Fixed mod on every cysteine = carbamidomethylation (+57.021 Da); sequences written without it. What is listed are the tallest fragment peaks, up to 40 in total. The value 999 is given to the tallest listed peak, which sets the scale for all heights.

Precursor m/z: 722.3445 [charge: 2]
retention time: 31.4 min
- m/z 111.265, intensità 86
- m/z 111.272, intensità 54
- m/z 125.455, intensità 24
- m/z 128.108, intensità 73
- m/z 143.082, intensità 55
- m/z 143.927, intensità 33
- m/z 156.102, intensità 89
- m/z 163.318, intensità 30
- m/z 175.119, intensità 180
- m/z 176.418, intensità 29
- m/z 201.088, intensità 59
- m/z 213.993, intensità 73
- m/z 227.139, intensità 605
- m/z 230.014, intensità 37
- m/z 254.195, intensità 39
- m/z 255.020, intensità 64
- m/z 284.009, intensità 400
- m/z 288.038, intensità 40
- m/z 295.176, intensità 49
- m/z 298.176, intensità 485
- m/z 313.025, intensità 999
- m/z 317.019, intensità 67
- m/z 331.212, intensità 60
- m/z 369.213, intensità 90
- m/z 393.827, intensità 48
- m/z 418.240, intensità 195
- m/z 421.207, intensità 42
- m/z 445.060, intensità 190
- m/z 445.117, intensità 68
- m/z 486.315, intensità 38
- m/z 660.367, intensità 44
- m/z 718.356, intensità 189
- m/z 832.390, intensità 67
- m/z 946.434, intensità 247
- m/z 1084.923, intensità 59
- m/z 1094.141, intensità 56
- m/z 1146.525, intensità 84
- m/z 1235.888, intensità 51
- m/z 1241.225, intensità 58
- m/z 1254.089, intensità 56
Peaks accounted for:
175.119,y1 +R
331.212,y3 +GV
418.240,y4 +S
718.356,y7 +GNE
832.390,y8 +N
946.434,y9 +N
1146.525,y11 +AE
156.102,b1 +(ac)-I
227.139,b2 +A
298.176,b3 +A
369.213,b4 +A
128.108,a1
143.082,AA internal
201.088,AE internal
Top candidate: (ac)-IAAAENNGNESGVR
Confidence: very high
Mods: acetylation on the N-terminus; Elemental formula: C57H94N20O24; Theoretical neutral mass: 1442.6750 Da; Precursor mass error: -0.4 ppm; Intensity explained: 48%; Backbone bonds with an ion: 10 of 13; Precursor neutral mass: 1442.674 Da

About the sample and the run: Source species: Homo sapiens. Digestion: trypsin. The technique used to fragment the peptides was HCD.